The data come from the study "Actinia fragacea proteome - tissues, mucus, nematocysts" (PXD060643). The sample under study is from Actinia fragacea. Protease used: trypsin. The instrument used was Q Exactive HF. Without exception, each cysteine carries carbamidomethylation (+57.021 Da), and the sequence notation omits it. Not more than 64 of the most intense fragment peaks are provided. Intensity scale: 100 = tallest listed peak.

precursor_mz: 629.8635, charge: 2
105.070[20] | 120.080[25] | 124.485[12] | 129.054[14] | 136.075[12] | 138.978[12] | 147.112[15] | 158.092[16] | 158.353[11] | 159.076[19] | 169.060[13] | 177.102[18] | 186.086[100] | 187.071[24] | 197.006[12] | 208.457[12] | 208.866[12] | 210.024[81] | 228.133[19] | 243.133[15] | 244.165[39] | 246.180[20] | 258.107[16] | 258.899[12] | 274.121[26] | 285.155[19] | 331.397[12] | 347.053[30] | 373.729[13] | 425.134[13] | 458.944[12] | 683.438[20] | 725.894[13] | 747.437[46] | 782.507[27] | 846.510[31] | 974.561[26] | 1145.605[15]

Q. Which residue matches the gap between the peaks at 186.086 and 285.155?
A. The gap equals 99.069 and corresponds to valine (V), which has a residue mass of 99.068.

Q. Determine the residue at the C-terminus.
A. It is lysine (K).

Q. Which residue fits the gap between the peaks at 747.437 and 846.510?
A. Observed difference: 99.073. Matching residue: valine (V). Residue mass: 99.068.

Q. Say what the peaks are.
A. y(1) 147.112, y(2) 246.180, y(6) 747.437, y(7) 846.510, y(8) 974.561, b(2) 186.086, b(3) 285.155, y(6)-64 683.438, y(7)-64 782.507, b(2)-17 169.060, a(2) 158.092

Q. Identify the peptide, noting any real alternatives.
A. ANVQVLM(+15.99)QIVK
P(correct): 99%

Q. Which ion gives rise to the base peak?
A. The peak at m/z 186.086 is assigned to b(2), which represents the first 2 residues (AN), charge 1+.

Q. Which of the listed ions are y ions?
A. y1, y2, y6, y7 and y8.

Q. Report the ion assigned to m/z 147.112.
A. The peak at m/z 147.112 comes from y(1), that is, the last residue (K), charge 1+.

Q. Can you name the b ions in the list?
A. b2 and b3.